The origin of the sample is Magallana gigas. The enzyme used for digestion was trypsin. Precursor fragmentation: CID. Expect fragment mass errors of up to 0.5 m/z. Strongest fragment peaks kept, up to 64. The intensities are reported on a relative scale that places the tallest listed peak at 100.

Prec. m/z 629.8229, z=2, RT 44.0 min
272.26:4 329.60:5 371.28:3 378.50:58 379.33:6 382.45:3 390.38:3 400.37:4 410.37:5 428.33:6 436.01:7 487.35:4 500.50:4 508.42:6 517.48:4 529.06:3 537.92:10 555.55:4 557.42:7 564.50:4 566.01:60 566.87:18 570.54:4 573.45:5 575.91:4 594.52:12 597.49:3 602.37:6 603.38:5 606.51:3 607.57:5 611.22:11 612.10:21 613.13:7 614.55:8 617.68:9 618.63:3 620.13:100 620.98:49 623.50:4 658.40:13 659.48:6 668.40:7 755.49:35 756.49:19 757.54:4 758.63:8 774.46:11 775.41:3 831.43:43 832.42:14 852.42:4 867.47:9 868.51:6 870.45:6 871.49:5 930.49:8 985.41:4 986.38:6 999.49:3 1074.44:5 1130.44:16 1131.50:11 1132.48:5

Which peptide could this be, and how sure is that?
{"IAGSVGGDDALQR": "99%"}

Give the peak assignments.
{"y4": 487.35, "y5": 602.37, "y7": 774.46, "y8": 831.43, "y9": 930.49, "y11": 1074.44, "y11++": 537.92, "y12++": 573.45, "b5": 428.33, "y10-H2O": 999.49, "b5-H2O": 410.37, "a5": 400.37, "y7 M+1": 775.41, "y8 M+1": 832.42}

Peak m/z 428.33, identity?
m/z 428.33 is identified as b5, representing the first 5 residues (IAGSV), charge 1+.

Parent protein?
Neutral and basic amino acid transport protein rBAT (CGI_10008705, K1PSG6), residues 158 to 170; the same sequence is also encoded elsewhere (other genes: 3).